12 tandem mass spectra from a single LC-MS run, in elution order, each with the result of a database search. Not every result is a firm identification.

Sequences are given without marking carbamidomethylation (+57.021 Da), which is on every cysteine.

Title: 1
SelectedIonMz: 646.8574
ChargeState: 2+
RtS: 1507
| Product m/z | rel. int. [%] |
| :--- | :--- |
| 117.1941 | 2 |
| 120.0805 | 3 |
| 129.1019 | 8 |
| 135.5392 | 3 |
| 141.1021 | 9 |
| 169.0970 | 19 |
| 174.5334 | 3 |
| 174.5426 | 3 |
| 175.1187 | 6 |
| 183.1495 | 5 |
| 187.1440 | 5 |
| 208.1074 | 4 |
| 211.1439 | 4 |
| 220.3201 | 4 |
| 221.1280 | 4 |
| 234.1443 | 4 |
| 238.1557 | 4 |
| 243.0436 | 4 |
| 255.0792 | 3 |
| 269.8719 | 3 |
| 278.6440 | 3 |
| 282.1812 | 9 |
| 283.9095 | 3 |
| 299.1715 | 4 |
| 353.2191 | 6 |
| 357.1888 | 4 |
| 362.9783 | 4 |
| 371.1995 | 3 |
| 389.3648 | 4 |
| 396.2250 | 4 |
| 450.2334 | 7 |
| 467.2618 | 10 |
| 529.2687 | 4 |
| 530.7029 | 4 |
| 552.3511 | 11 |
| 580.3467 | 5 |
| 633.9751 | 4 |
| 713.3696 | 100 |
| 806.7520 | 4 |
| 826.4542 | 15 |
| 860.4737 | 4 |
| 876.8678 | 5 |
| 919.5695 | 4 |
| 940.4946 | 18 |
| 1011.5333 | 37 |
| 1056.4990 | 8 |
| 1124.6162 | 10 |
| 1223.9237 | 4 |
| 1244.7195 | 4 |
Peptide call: APIANIPQGNAAR - 99%
Theoretical neutral mass: 1291.6997 Da
Mass error: +0.4 ppm
Protein match: Regulator of chromosome condensation, RCC1 (Fjoh_1189, A5FKP6)
Location: 656-668
Precursor neutral mass: 1291.700 Da
Fragment ions:
ion	m/z
a2+	141.10
b2+	169.10
y1+	175.12
int. PI-CO	183.15
int. PI	211.14
b3+	282.18
int. IAN	299.17
b4+	353.22
y7++	357.19
int. PIAN	396.23
b5-NH3+	450.23
b5+	467.26
a6+	552.35
b6+	580.35
y7+	713.37
y8+	826.45
y9+	940.49
y10+	1011.53
y11+	1124.62

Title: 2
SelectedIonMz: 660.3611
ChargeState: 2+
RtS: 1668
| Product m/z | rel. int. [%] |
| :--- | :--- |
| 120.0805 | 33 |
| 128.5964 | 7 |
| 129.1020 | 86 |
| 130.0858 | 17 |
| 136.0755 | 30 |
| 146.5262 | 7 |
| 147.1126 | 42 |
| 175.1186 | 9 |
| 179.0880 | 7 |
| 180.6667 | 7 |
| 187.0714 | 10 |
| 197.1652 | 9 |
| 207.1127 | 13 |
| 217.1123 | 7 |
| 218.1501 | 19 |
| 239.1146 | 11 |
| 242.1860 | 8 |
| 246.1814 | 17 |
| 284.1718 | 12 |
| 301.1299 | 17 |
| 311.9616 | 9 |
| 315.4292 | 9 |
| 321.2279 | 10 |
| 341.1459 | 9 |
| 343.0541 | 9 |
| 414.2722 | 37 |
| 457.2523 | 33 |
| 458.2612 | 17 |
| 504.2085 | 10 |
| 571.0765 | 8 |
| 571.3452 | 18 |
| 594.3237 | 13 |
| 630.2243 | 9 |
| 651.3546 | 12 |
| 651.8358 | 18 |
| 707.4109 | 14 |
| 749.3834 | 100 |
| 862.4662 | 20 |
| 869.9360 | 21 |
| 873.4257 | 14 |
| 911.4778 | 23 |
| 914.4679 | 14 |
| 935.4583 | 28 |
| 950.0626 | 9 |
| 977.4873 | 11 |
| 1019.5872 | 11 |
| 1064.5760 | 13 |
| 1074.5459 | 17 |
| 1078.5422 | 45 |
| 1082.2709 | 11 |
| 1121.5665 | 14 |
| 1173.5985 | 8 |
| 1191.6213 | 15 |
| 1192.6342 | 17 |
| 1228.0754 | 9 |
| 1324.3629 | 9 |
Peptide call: KLTDIPAGDYVK - 99%
Theoretical neutral mass: 1318.7133 Da
Mass error: -4.3 ppm
Protein match: Hypothetical lipoprotein (Fjoh_5006, A5F9W8)
Location: 107-118
Precursor neutral mass: 1318.708 Da
Fragment ions:
ion	m/z
y1-H2O+	129.10
y1-NH3+	130.09
Imm-Y	136.08
y1+	147.11
b2+	242.19
y2+	246.18
int. PAGD	341.15
b4+	458.26
int. PAGDY	504.21
b5+	571.35
parent-H2O++	651.35
y7+	749.38
y8+	862.47
b9+	911.48
y9+	977.49
b10+	1074.55
y10+	1078.54
y11+	1191.62
y11+ 13C	1192.63

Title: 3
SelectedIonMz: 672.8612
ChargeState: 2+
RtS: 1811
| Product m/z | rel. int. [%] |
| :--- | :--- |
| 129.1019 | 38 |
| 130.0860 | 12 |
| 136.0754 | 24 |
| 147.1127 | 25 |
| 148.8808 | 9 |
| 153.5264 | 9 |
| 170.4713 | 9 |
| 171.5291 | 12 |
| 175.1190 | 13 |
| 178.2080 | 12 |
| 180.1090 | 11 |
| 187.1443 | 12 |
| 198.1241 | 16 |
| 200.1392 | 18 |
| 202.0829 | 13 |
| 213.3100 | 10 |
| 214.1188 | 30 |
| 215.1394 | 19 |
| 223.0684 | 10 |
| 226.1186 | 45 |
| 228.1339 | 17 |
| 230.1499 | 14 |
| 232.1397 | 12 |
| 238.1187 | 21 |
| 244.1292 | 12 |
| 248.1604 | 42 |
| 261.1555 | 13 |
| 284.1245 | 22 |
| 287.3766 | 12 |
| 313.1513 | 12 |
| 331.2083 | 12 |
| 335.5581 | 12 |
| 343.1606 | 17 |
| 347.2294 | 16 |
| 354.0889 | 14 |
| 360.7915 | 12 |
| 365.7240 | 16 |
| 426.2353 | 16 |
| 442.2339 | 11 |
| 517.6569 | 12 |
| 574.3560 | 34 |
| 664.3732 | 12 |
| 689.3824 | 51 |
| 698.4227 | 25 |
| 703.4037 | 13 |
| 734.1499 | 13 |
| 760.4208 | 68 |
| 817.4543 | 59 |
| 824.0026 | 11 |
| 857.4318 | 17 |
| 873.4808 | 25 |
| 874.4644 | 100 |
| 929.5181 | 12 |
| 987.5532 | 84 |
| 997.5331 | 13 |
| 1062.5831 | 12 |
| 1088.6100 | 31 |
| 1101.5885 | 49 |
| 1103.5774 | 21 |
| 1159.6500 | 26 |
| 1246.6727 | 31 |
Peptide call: GSVNLNAN[+0.9840]LNVTK - 90% or GSVNLNANLN[+0.9840]VTK - 5%
Theoretical neutral mass: 1343.7045 Da
Mass error: +2.5 ppm
Protein match: Uncharacterized protein (Fjoh_3246, A5FEV3)
Location: 2316-2328
Precursor neutral mass: 1343.708 Da
Fragment ions for the first candidate:
ion	m/z
y1-H2O+	129.10
y1-NH3+	130.09
y1+	147.11
int. NL-CO	200.14
int. VN	214.12
b3-H2O+	226.12
int. NL	228.13
y2-H2O+	230.15
b3+	244.13
y2+	248.16
int. N[+0.9840]LN	343.16
y3+	347.23
y5+	574.36
y6+	689.38
y7+	760.42
y8-NH3+	857.43
y8+	874.46
y9+	987.55
y10+	1101.59

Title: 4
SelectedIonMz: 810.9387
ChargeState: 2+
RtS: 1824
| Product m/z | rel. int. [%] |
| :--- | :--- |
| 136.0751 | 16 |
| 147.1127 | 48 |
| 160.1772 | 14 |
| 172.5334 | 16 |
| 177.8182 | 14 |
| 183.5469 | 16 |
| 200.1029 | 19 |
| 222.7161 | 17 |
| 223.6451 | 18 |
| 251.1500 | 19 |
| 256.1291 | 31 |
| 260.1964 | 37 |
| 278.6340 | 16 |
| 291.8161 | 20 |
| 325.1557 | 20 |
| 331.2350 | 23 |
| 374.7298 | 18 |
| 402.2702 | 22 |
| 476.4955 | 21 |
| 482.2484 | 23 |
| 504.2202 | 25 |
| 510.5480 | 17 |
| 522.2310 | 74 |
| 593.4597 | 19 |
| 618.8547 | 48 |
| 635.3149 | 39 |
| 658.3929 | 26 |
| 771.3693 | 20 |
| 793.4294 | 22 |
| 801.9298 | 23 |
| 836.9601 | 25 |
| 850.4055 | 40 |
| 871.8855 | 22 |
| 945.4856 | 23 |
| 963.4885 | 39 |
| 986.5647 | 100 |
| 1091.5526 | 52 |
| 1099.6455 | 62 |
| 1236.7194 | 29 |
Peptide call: [+42.0106]-VNEHLNTLQQAAIK - 85% or none of these - 15%
Theoretical neutral mass: 1619.8631 Da
Mass error: -0.2 ppm
Protein match: Fused isobutyryl-CoA mutase (icmF, A5FHG1)
Location: 1098-1111
Precursor neutral mass: 1619.863 Da
Fragment ions:
ion	m/z
y1+	147.11
int. QA	200.10
int. HL	251.15
b2+	256.13
y2+	260.20
y3+	331.24
y4+	402.27
b8++	482.25
b4-H2O+	504.22
b4+	522.23
y11++	618.85
b5+	635.31
y6+	658.39
parent-H2O++	801.93
b7+	850.41
b8-H2O+	945.49
b8+	963.49
y9+	986.56
b9+	1091.55
y10+	1099.65

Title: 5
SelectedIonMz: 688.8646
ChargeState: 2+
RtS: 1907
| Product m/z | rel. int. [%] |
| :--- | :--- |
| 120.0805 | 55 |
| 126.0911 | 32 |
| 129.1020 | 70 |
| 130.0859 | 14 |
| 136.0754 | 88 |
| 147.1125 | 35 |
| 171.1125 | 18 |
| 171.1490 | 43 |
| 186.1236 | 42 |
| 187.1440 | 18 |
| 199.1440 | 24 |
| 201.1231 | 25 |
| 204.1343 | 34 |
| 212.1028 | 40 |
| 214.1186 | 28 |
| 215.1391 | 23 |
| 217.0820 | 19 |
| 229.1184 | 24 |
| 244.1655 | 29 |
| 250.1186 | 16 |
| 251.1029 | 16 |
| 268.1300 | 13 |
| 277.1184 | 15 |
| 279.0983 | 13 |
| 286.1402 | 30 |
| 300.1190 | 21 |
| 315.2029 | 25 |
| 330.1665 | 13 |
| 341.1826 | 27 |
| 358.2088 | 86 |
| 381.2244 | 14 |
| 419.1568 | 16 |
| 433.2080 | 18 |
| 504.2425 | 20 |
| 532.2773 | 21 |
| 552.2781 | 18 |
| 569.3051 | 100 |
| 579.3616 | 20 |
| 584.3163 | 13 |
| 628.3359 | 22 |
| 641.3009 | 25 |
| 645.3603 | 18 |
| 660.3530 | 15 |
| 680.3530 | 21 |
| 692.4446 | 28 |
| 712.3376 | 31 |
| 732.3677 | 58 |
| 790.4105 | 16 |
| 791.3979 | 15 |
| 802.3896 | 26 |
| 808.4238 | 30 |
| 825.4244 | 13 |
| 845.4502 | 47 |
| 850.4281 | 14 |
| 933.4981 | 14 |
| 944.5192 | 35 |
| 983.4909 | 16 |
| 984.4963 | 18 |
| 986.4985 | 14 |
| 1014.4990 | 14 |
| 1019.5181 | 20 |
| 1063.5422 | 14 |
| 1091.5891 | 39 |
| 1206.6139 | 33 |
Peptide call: [+42.0106]-KDFVLYPNPNK - 90%
Theoretical neutral mass: 1375.7136 Da
Mass error: +0.8 ppm
Protein match: Proprotein convertase, P (Fjoh_0798, A5FLU4)
Location: 807-817
Precursor neutral mass: 1375.715 Da
Fragment ions:
ion	m/z
Imm-F	120.08
y1-H2O+	129.10
y1-NH3+	130.09
Imm-Y	136.08
y1+	147.11
b1+	171.11
int. PN	212.10
b2-H2O+	268.13
b2+	286.14
y3-NH3+	341.18
y3+	358.21
b3+	433.21
b4+	532.28
y5-NH3+	552.28
y5+	569.31
b5-NH3+	628.34
b5+	645.36
parent-NH3++	680.35
y6+	732.37
b6-H2O+	790.41
b6-NH3+	791.40
b6+	808.42
y7+	845.45
y8+	944.52
b8+	1019.52
y9+	1091.59
y10+	1206.61

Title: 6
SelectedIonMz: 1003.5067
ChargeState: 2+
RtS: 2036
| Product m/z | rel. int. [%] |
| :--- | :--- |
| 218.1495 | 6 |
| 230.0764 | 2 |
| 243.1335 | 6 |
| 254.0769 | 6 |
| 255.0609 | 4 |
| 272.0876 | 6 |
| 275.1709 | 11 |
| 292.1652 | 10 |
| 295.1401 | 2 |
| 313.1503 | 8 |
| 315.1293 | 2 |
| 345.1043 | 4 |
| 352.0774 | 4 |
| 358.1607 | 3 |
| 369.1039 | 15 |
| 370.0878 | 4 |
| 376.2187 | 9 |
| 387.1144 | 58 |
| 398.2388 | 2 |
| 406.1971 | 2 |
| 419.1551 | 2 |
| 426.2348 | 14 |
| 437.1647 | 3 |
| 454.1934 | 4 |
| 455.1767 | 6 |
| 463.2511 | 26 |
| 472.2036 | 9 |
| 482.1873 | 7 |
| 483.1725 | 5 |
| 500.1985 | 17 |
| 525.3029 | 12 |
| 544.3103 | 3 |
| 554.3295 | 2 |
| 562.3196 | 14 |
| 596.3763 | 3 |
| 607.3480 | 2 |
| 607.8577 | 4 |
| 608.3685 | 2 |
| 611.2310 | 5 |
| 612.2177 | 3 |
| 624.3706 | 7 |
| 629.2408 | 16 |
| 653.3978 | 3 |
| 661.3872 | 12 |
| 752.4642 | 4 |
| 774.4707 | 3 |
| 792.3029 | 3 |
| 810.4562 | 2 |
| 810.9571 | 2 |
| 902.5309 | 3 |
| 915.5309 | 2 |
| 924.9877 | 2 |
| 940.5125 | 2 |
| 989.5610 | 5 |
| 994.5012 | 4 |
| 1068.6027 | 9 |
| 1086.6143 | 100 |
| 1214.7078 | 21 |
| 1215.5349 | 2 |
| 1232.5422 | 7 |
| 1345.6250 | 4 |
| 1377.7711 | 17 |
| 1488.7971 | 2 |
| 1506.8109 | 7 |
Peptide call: [+42.0106]-DNDLEYKPSQIVVSTGAK - 70% or none of these - 30%
Precursor neutral mass: 2004.999 Da
Fragment ions:
ion	m/z
y2+	218.15
int. ND	230.08
int. LE	243.13
b2-H2O+	254.08
b2-NH3+	255.06
b2+	272.09
y3+	275.17
int. YK	292.17
int. PSQ-H2O	295.14
int. PSQ	313.15
int. DLE	358.16
b3-H2O+	369.10
b3-NH3+	370.09
y4+	376.22
b3+	387.11
int. LEY	406.20
int. PSQI	426.23
y5+	463.25
a4+	472.20
b4-H2O+	482.19
b4-NH3+	483.17
b4+	500.20
int. PSQIV	525.30
y6-H2O+	544.31
y6+	562.32
y12++	607.86
b5-H2O+	611.23
b5-NH3+	612.22
int. PSQIVV	624.37
b5+	629.24
y7+	661.39
y8+	774.47
b6+	792.30
y15++	810.46
y15++ 13C	810.96
y9+	902.53
y17++	924.99
y10+	989.56
parent-H2O++	994.50
y11-H2O+	1068.60
y11+	1086.61
y12+	1214.71
b10+	1232.54
b11+	1345.63
y13+	1377.77
y14-H2O+	1488.80
y14+	1506.81

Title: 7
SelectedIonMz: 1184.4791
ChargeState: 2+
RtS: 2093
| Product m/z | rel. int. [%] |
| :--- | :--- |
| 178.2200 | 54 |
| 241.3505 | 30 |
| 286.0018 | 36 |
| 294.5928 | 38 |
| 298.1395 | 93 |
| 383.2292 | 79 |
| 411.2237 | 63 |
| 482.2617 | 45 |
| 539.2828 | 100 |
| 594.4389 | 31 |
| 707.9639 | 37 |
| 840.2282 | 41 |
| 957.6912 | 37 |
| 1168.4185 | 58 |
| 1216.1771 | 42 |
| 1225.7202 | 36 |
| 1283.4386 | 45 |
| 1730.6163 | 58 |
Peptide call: [+26.0157]-VGDLAGVGCMVDSCHTCESCK - 40% or none of these - 60%
Precursor neutral mass: 2366.944 Da
Fragment ions:
ion	m/z
b3+	298.14
a4+	383.23
b4+	411.22
b5+	482.26
b6+	539.28
y9+	1168.42
y10+	1283.44
y14+	1730.62

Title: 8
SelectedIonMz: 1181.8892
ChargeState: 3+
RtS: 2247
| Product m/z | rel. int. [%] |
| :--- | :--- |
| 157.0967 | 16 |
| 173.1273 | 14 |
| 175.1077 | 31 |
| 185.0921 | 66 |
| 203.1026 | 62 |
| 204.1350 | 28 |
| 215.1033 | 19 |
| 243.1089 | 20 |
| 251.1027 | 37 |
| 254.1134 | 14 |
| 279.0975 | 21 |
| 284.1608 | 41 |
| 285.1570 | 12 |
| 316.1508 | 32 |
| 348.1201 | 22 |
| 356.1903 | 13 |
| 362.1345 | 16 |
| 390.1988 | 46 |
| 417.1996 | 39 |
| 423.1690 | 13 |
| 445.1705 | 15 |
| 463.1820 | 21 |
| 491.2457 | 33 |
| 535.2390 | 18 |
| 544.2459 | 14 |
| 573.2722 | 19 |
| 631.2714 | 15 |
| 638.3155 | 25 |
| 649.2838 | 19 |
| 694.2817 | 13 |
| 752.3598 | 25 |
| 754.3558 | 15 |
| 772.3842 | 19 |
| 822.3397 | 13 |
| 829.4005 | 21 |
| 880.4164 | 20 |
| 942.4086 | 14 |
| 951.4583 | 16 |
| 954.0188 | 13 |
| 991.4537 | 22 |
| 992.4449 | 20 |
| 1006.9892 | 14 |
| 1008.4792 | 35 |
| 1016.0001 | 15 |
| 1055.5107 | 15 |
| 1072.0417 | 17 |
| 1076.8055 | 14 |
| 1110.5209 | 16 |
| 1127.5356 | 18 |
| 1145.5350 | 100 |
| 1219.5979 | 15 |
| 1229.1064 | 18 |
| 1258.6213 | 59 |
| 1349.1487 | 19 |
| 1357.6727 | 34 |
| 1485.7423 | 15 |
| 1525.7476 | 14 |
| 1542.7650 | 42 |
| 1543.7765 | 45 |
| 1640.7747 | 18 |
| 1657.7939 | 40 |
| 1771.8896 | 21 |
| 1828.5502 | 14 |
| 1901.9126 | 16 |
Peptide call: TTVDYSYGNSANQIQMLN[+0.9840]GQVLHQQNFTGEGK - 95%
Theoretical neutral mass: 3542.6372 Da
Mass error: +2.4 ppm
Protein match: Peptidase S8 and S53, subtilisin, kexin, sedolisin (Fjoh_2389, A5FHB0)
Location: 140-171
Precursor neutral mass: 3542.646 Da
Fragment ions:
ion	m/z
a2+	175.11
b2-H2O+	185.09
b2+	203.10
y2+	204.14
int. VD	215.10
int. NQ	243.11
int. YS	251.10
int. DY	279.10
b3-H2O+	284.16
int. GQV	285.16
y3-NH3+	316.15
int. NQI	356.19
y4+	390.20
b4+	417.20
y5+	491.25
y10++	573.27
y6+	638.32
b6-H2O+	649.28
y7+	752.36
y15++	829.40
y8+	880.42
y17++	951.46
y9-NH3+	991.45
y18-NH3++	1006.99
y9+	1008.48
y19++	1072.04
y10-H2O+	1127.54
y10+	1145.54
y22-H2O++	1219.60
y11+	1258.62
y25-NH3++	1349.15
y12+	1357.67
y13+	1485.74
y14-NH3+	1525.75
y14+	1542.77
y14+ 13C	1543.78
y15-NH3+	1640.77
y15+	1657.79
y17+	1901.91

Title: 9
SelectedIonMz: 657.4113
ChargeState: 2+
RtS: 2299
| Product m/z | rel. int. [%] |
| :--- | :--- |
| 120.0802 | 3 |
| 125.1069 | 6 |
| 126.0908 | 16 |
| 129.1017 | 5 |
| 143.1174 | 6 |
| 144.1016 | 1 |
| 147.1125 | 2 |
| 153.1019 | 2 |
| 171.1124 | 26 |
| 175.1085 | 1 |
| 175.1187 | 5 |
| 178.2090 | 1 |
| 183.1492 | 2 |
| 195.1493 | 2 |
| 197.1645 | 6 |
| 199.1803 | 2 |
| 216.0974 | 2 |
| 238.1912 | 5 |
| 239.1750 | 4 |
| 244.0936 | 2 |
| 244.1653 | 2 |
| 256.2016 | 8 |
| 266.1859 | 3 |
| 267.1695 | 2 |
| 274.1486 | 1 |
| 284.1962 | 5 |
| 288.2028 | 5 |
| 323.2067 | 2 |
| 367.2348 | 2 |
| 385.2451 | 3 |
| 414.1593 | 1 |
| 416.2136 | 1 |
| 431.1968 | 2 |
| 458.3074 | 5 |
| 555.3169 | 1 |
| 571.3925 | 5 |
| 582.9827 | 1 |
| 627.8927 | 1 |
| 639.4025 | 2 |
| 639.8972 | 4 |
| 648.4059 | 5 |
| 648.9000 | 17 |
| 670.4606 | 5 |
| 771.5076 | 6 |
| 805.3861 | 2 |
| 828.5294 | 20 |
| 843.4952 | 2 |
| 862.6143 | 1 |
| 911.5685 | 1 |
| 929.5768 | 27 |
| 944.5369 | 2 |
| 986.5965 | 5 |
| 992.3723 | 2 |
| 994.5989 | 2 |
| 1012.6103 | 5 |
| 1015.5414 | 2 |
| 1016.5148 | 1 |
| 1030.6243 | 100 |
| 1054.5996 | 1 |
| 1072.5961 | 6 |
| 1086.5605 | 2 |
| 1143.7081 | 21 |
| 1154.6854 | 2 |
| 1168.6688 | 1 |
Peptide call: [+42.0106]-KITTGTVLGIIR - 90%
Theoretical neutral mass: 1312.8078 Da
Mass error: +0.2 ppm
Protein match: Secretion system C-terminal sorting domain-containing protein (Fjoh_2150, A5FHZ4)
Location: 35-46
Precursor neutral mass: 1312.808 Da
Fragment ions:
ion	m/z
a1+	143.12
b1+	171.11
y1+	175.12
a2+	256.20
b2-H2O+	266.19
b2-NH3+	267.17
b2+	284.20
y2+	288.20
b3-H2O+	367.23
b3+	385.25
y4+	458.31
y5+	571.39
parent-H2O++	648.41
parent-NH3++	648.90
y6+	670.46
y7+	771.51
y8+	828.53
y9-H2O+	911.57
y9+	929.58
y10-H2O+	1012.61
y10+	1030.62
y11+	1143.71

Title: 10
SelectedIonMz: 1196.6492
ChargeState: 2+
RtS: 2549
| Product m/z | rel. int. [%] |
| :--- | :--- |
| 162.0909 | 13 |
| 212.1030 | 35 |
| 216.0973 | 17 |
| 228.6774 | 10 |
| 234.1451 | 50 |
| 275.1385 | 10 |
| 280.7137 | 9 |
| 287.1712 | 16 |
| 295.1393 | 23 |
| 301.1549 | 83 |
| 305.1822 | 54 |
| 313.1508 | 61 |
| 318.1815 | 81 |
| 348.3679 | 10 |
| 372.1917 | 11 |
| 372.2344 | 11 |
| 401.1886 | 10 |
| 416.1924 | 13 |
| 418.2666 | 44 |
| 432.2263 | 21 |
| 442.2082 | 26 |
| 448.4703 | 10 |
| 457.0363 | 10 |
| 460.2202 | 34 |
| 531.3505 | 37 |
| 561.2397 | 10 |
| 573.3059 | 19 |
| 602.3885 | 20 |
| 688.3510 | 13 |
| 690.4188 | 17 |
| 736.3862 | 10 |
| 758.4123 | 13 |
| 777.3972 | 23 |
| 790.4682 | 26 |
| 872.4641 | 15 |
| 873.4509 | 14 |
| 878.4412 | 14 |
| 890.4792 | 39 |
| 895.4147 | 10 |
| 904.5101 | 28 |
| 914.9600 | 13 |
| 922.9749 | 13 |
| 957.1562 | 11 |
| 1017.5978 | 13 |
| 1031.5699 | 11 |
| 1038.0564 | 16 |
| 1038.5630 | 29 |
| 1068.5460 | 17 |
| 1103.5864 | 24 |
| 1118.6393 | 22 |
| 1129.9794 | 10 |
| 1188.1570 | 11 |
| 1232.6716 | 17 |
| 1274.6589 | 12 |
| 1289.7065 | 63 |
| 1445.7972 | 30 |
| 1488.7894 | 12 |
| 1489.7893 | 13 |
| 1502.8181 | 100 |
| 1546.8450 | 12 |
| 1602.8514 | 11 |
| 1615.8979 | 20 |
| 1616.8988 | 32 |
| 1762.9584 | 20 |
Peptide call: [+26.0157]-YKPNTFIGGVGNTLNTSALIASK - 85% or none of these - 15%
Theoretical neutral mass: 2391.2798 Da
Mass error: +1.7 ppm
Protein match: Surface antigen BspA-like (Fjoh_3983, A5FCS8)
Location: 15-37
Precursor neutral mass: 2391.284 Da
Fragment ions:
ion	m/z
a1+	162.09
int. PN	212.10
int. NT	216.10
y2+	234.15
y3-H2O+	287.17
int. PNT-H2O	295.14
b2-NH3+	301.15
y3+	305.18
int. PNT	313.15
b2+	318.18
y4+	418.27
int. PNTF	460.22
y5+	531.35
int. PNTFI	573.31
y6+	602.39
b13++	688.35
b14-NH3++	736.39
b6+	777.40
y8+	790.47
b7-H2O+	872.46
b7-NH3+	873.45
b7+	890.48
y9+	904.51
b18-NH3++	922.97
y10+	1017.60
y21++	1038.06
y21++ 13C	1038.56
b10+	1103.59
y11+	1118.64
y12+	1232.67
b12+	1274.66
y13+	1289.71
y15+	1445.80
b14+	1488.79
b14+ 13C	1489.79
y16+	1502.82
y17+	1615.90
y17+ 13C	1616.90
y18+	1762.96

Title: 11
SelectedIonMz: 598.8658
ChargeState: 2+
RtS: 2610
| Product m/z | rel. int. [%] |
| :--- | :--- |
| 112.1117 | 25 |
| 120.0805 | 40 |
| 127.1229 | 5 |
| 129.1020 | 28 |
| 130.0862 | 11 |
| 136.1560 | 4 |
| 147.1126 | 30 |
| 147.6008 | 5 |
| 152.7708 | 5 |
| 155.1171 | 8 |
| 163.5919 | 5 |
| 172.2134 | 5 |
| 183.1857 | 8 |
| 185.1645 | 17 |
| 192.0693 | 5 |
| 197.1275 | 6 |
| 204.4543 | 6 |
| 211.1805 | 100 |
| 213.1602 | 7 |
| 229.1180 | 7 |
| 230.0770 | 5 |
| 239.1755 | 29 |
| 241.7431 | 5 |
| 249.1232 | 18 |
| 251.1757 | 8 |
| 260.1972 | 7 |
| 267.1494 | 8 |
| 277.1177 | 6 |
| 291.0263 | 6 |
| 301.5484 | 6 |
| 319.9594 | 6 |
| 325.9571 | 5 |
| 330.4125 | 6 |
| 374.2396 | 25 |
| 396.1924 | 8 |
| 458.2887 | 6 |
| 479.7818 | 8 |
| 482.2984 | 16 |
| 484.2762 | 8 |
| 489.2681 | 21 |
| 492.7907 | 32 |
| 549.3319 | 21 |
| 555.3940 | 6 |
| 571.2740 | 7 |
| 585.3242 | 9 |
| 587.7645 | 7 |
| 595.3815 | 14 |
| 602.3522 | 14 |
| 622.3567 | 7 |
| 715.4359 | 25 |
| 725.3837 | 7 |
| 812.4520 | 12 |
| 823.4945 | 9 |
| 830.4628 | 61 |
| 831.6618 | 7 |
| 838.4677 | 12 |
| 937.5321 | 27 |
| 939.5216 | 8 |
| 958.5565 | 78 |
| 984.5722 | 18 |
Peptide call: [+26.0157]-VLKDLIDNIK - 70% or none of these - 30%
Precursor neutral mass: 1195.717 Da
Fragment ions:
ion	m/z
y1-H2O+	129.10
y1-NH3+	130.09
y1+	147.11
a2+	211.18
int. DL	229.12
int. DN	230.08
b2+	239.18
y2+	260.20
y3+	374.24
y8++	479.78
b4+	482.30
y4+	489.27
y5-NH3+	585.32
b5+	595.38
y5+	602.35
y6+	715.44
y7-H2O+	812.45
b7+	823.49
y7+	830.46
b8+	937.53
y8+	958.56

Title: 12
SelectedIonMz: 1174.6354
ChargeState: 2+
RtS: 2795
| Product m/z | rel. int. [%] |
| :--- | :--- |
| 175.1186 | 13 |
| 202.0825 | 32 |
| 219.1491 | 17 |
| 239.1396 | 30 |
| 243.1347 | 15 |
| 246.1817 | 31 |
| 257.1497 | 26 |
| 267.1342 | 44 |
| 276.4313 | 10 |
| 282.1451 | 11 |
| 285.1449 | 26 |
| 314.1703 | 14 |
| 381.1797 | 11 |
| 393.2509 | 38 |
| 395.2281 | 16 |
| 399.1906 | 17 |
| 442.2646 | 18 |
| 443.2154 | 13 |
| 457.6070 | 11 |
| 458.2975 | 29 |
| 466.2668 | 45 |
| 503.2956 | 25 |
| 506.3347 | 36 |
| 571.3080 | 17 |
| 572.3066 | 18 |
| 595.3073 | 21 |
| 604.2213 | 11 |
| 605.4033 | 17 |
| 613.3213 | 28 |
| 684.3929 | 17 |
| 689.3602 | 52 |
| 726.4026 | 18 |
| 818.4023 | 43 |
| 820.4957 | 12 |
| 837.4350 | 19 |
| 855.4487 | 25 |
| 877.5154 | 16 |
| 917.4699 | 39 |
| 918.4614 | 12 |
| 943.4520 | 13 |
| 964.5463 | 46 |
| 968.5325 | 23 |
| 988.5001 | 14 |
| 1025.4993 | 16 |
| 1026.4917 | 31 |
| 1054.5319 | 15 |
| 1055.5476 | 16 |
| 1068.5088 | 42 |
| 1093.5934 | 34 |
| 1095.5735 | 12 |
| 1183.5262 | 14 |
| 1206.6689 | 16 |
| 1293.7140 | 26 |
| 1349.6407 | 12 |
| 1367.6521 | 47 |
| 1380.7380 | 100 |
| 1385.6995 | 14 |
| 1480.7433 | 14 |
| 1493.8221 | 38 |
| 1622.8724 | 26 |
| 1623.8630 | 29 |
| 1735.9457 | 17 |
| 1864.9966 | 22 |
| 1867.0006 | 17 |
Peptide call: [+42.0106]-IEKAELEISSIESGSQVLFVK - 65% or IEK[+42.0106]AELEISSIESGSQVLFVK - 15% or none of these - 20%
Precursor neutral mass: 2347.256 Da
Fragment ions for the first candidate:
ion	m/z
int. EL	243.13
y2+	246.18
a2+	257.15
b2-H2O+	267.13
b2+	285.14
int. AEL	314.17
y3+	393.25
b3-H2O+	395.23
int. KAEL	442.26
int. AELE	443.22
b4-H2O+	466.27
y4+	506.33
b5-H2O+	595.31
y5+	605.40
b5+	613.32
b6+	726.40
y7+	820.50
b7-H2O+	837.44
b7+	855.45
y8+	877.52
y9+	964.55
b8+	968.53
y10+	1093.59
y11+	1206.67
y12+	1293.71
y13+	1380.74
y14+	1493.82
y15+	1622.87
y15+ 13C	1623.86
y16+	1735.95
y17+	1865.00

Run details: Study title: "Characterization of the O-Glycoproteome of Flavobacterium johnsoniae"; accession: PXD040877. The sample was prepared from Flavobacterium johnsoniae UW101. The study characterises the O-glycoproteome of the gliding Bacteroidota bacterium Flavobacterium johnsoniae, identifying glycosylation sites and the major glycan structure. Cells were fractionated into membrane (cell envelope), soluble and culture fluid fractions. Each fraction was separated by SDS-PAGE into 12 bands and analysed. Conditions of this sample: strain: UW101; extract: SDS-PAGE gel bands, trypsin digest. Digestion enzyme: trypsin. Recorded on Orbitrap Fusion Lumos.